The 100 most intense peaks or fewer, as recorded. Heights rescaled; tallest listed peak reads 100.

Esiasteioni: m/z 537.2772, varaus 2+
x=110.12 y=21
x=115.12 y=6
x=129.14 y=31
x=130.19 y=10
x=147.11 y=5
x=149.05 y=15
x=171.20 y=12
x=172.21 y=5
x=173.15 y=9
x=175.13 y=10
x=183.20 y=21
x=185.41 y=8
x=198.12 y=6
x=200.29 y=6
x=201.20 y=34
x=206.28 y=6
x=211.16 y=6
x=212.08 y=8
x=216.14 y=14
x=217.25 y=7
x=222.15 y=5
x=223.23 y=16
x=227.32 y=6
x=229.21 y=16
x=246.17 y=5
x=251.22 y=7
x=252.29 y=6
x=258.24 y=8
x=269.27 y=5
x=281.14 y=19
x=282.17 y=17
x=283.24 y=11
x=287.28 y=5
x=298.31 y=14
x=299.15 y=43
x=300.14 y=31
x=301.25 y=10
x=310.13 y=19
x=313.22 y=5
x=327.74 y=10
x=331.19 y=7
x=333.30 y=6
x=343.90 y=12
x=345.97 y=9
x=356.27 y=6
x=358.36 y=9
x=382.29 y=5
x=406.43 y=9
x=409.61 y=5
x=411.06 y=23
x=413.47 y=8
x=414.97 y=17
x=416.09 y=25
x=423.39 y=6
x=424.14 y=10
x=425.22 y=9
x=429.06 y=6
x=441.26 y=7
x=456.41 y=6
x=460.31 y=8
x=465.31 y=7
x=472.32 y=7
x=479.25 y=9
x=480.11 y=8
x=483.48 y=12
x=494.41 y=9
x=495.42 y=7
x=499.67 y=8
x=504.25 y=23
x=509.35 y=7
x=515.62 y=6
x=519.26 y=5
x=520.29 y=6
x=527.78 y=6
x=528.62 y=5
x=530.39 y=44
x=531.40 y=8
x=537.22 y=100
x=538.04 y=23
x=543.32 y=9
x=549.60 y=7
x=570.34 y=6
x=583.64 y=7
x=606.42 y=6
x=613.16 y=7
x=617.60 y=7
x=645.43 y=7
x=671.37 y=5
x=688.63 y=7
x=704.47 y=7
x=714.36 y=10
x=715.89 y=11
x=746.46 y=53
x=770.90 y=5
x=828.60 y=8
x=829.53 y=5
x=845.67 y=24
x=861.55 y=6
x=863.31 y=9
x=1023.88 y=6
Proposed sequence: EVVTDPQTGK
Confidence in the match: 0.99
Other contenders: none close
PTMs: none; Molecular formula: C45H76N12O18; Precursor error: -0.2 ppm; Measured neutral mass: 1072.540 Da
Fragment annotation:
mz,ion
147.11,y1
530.39,y5
645.43,y6
746.46,y7
845.67,y8
229.21,b2
129.14,y1-H2O
211.16,b2-H2O
310.13,b3-H2O
201.20,a2
531.40,y5 isotope

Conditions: Proteins were subjected to digestion with trypsin. Fragment ions were generated by HCD. Low-resolution MS/MS; allow 0.5 m/z on fragment masses.